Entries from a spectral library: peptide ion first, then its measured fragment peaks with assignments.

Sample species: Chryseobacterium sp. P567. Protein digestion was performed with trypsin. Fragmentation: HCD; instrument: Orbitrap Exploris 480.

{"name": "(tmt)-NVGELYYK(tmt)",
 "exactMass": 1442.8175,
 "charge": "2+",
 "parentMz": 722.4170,
 "msms": [[111.285,3],[136.076,8,"Imm-Y"],[142.968,5],[143.080,2],[173.149,6],[175.156,7],[186.153,3],[188.159,10],[202.078,22],[229.167,3],[230.170,100,"whole tag"],[247.196,4],[248.181,4],[273.211,4],[286.140,3,"int. VGE"],[300.156,3,"int. GEL"],[316.218,13,"a1"],[330.270,2],[344.213,75,"b1"],[345.196,3],[359.213,2],[376.276,48,"y1"],[415.286,31,"a2"],[443.282,36,"b2"],[472.299,2],[500.303,14,"b3"],[539.339,46,"y2"],[541.317,2],[559.329,11],[601.351,14,"a4"],[612.319,3,"b4-NH3"],[625.667,6],[626.001,3],[629.345,63,"b4"],[694.403,4],[699.414,2],[702.402,45,"y3"],[713.410,10,"parent-H2O^2"],[713.903,32,"parent-NH3^2"],[714.425,9],[742.429,48,"b5"],[815.485,37,"y4"],[844.424,3],[877.497,11,"a6"],[905.491,42,"b6"],[926.517,2,"y5-H2O"],[943.496,2],[944.529,12,"y5"],[1001.549,54,"y6"],[1011.529,3],[1040.559,7,"a7"],[1068.553,17,"b7"],[1085.585,2],[1086.563,9],[1100.617,26,"y7"],[1110.600,5],[1129.579,3],[1197.636,4],[1214.660,24],[1268.678,7],[1269.676,10],[1285.698,36],[1286.698,98],[1289.707,37]]}
Est. probability: 0.99

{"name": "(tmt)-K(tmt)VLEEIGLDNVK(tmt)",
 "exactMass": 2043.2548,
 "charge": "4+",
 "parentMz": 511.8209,
 "msms": [[110.071,3],[120.081,7],[136.076,21],[143.118,10,"int. IG-CO"],[155.081,2],[165.054,8],[171.113,5,"int. IG"],[182.081,16],[186.123,4],[202.078,23],[230.077,4,"int. DN"],[230.170,13,"whole tag"],[278.171,3],[284.124,4],[286.139,3,"int. GLD"],[343.751,4,"b2^2"],[357.139,10],[361.848,3],[375.272,3],[376.276,83,"y1"],[386.296,2],[399.543,3],[400.293,9,"b3^2"],[407.171,2],[415.250,5],[421.169,11],[450.819,4],[464.314,2],[464.815,22,"b4^2"],[475.344,14,"y2"],[477.711,11],[485.327,3],[515.339,23],[520.257,5],[520.330,5,"b5-H2O^2"],[528.836,6],[529.337,100,"b5^2"],[534.252,8],[571.881,9],[572.361,7,"y3-NH3"],[585.377,3],[585.879,24,"b6^2"],[589.387,10,"y3"],[590.794,4],[592.395,4],[605.317,4],[605.375,5],[613.889,4],[614.389,82,"b7^2"],[619.306,7],[628.386,5],[640.827,2],[656.932,3],[669.375,4],[670.931,7,"b8^2"],[687.388,16,"y4-NH3"],[701.380,2],[704.414,9,"y4"],[728.445,29,"b9^2"],[762.956,2],[776.962,3],[785.466,9,"b10^2"],[1057.666,4,"b5"],[1227.773,3,"b7"]]}
Est. probability: 0.99

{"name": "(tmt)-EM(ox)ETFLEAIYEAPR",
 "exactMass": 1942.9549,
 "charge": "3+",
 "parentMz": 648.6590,
 "msms": [[110.071,5],[120.081,95,"Imm-F"],[136.076,32,"Imm-Y"],[157.133,9],[173.092,5,"int. EA-CO"],[175.119,17,"y1"],[201.087,6,"int. EA"],[202.077,19],[212.139,4],[215.139,6,"int. LE-CO"],[230.170,19,"whole tag"],[233.165,6,"int. FL-CO"],[243.134,19,"int. LE"],[249.159,5],[255.145,32,"y2-NH3"],[261.159,4,"int. FL"],[272.172,19,"y2"],[293.113,9,"int. YE"],[314.171,7,"int. LEA"],[326.182,9,"y3-NH3"],[327.669,5],[343.209,43,"y3"],[345.670,7],[350.662,5],[359.212,7,"b1"],[359.668,29],[368.673,16],[376.276,27],[419.204,6],[433.201,14],[442.207,5],[463.307,8],[472.251,35,"y4"],[492.774,5],[493.274,18],[498.749,7],[506.248,12,"b2"],[507.274,4],[528.792,14],[542.790,8],[571.292,6,"b3-CH4SO"],[635.315,100,"y5"],[654.330,5],[672.339,13,"b4-CH4SO"],[688.371,7],[692.310,7],[708.342,5,"a4"],[718.327,28,"b4-H2O"],[736.337,52,"b4"],[748.398,41,"y6"],[791.413,8],[819.432,48,"y7"],[855.411,13,"a5"],[865.395,8,"b5-H2O"],[883.405,88,"b5"],[930.467,6,"y8-H2O"],[932.491,8,"b6-CH4SO"],[948.476,35,"y8"],[963.496,5],[996.490,21,"b6"],[1061.547,17],[1125.531,14,"b7"],[1132.572,5,"b8-CH4SO"],[1196.570,13,"b8"]]}
Est. probability: 0.99

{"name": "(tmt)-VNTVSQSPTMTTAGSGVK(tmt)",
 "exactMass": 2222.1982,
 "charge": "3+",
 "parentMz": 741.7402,
 "msms": [[136.076,9],[171.113,9],[181.097,9],[185.092,9],[199.107,9],[202.077,55],[230.170,100,"whole tag"],[279.098,8],[329.239,8,"b1"],[345.197,25],[376.276,79,"y1"],[393.140,9],[413.186,7],[416.234,14],[444.264,8],[473.263,10],[475.344,13,"y2"],[490.319,13],[492.265,15],[515.807,17],[516.307,19],[532.365,20,"y3"],[544.289,50],[544.328,7,"b3"],[559.292,45],[619.397,17,"y4"],[621.356,12],[629.382,19],[630.330,15],[643.397,29,"b4"],[657.376,41],[676.419,49,"y5"],[701.364,22],[730.438,11],[733.379,10],[733.888,14],[744.347,8],[747.455,27,"y6"],[784.423,16],[840.473,8,"b6-H2O"],[848.500,12,"y7"],[855.455,13],[858.486,24,"b6"],[864.428,16],[926.494,31],[927.510,8,"b7-H2O"],[928.508,12],[945.518,30,"b7"],[946.521,33,"b7 iso1"],[949.547,8,"y8"],[977.582,9],[978.583,13],[992.505,11],[995.470,14],[1041.518,13],[1108.507,7],[1109.507,10],[1140.595,11],[1144.622,10],[1255.612,8],[1325.676,16],[1326.662,33],[1327.652,50],[1329.660,31]]}
Est. probability: 0.99

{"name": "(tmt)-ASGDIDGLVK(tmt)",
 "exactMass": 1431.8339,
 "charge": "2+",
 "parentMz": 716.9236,
 "msms": [[125.850,2],[141.859,2],[141.971,2],[142.082,3],[155.126,2],[156.123,2],[157.132,2],[173.149,8],[175.156,5],[186.153,3],[188.160,4],[202.077,25],[230.170,85,"whole tag"],[273.212,18,"a1"],[301.207,34,"b1"],[360.244,5,"a2"],[376.275,73,"y1"],[388.239,16,"b2"],[445.261,6,"b3"],[462.288,2],[463.271,4],[475.344,30,"y2"],[488.300,4],[489.324,2],[530.269,2],[560.287,81,"b4"],[588.427,7,"y3"],[627.439,2,"y4-H2O"],[638.360,2],[639.865,2],[644.449,2],[645.389,3],[645.449,100,"y4"],[673.372,14,"b5"],[690.398,3],[693.923,2],[707.919,18,"parent-H2O^2"],[743.447,2,"y5-NH3"],[760.475,22,"y5"],[770.385,2,"b6-H2O"],[787.394,2],[788.397,94,"b6"],[845.418,24,"b7"],[873.451,2],[873.558,36,"y6"],[930.507,18,"a8"],[958.502,41,"b8"],[976.517,2],[988.586,6,"y7"],[1029.579,6,"a9"],[1045.607,13,"y8"],[1057.571,32,"b9"],[1075.582,8],[1132.639,27,"y9"],[1203.677,18],[1256.702,2],[1257.698,4],[1258.698,7],[1260.703,9],[1274.714,15],[1275.715,35],[1276.715,48],[1277.723,51],[1278.720,61]]}
Est. probability: 0.99